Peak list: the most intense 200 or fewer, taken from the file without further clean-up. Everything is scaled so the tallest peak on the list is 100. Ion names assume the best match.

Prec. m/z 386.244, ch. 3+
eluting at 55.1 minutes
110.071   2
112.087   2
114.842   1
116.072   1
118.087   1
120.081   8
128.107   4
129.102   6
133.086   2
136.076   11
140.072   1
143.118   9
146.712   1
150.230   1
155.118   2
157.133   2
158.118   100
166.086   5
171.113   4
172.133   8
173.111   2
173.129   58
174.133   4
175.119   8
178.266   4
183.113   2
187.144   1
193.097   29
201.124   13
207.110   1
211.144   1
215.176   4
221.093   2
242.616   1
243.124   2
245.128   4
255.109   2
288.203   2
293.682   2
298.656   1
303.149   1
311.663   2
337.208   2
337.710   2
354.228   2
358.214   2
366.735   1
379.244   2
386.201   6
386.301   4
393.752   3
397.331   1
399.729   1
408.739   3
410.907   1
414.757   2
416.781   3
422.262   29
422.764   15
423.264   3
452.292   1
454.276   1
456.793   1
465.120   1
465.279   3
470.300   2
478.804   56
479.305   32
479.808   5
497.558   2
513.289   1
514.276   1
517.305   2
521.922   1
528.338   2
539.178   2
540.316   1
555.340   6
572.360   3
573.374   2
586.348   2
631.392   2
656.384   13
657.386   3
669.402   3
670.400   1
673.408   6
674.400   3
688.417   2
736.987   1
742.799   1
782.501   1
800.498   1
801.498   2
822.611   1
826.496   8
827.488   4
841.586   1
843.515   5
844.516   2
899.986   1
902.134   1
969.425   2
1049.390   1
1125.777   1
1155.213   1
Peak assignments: 175.119 y1 +R, 288.203 y2 +L, 572.360 y5 +GAR, 673.408 y6 +T, 337.208 y6 2+, 393.752 y7 2+ +I, 843.515 y8 +G, 422.262 y8 2+, 478.804 y9 2+ +I, 528.338 y10 2+ +V, 201.124 b2 +TV, 555.340 y5-NH3, 656.384 y6-NH3, 826.496 y8-NH3, 183.113 b2-H2O, 173.129 a2, 143.118 int(IG-CO), 171.113 int(IG), 112.087 Imm-R-NH3, 174.133 a2 13C, 337.710 y6 2+ 13C, 422.764 y8 2+ 13C, 423.264 y8 2+ 13C2, 479.305 y9 2+ 13C, 479.808 y9 2+ 13C2, 657.386 y6-NH3 13C, 844.516 y8 13C
Peptide: TVIGITGARLR
ID confidence: 99%
Modified residues: none
Formula: C50H93N17O14
Calculated mass: 1155.7088 Da
Matched intensity: 49%
Bond coverage: 8 of 10
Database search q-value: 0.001
Protein's organism: Homo sapiens
Precursor neutral mass: 1155.710 Da
Residues whose order the peaks leave open: G7-R9

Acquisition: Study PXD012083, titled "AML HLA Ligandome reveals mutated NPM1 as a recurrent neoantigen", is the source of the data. Species of origin: Homo sapiens. The sample: clinical group: acute myeloid leukemia; extract: HLA-bound peptides (immunoprecipitation). Measurement was carried out with no protease digestion. Fragmentation: HCD.